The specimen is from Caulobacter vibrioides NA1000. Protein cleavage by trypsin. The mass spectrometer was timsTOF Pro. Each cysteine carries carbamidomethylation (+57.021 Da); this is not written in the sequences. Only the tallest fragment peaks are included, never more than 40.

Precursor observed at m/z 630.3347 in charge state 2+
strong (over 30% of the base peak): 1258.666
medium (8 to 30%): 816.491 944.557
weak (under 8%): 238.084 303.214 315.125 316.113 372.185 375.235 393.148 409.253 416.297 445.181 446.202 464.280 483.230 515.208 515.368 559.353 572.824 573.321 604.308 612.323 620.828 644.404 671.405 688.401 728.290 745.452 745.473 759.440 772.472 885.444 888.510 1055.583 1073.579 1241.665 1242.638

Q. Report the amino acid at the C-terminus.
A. Residue: arginine (R).

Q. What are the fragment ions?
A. {"303.214": "y2", "316.113": "b3", "416.297": "y3", "515.208": "b5", "515.368": "y4", "572.824": "y10++", "573.321": "y10++ iso1", "644.404": "y5", "745.452": "y6", "816.491": "y7", "944.557": "y8", "1055.583": "y9-H2O", "1073.579": "y9"}

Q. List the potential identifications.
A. DAEQATEVLKR
Confidence in the match: 99%
Other possibilities: -
Probable second peptide in the scan: GKDAQAEAILSR (2+), giving b4 372.185, y3 375.235, y5 559.353, y6 688.401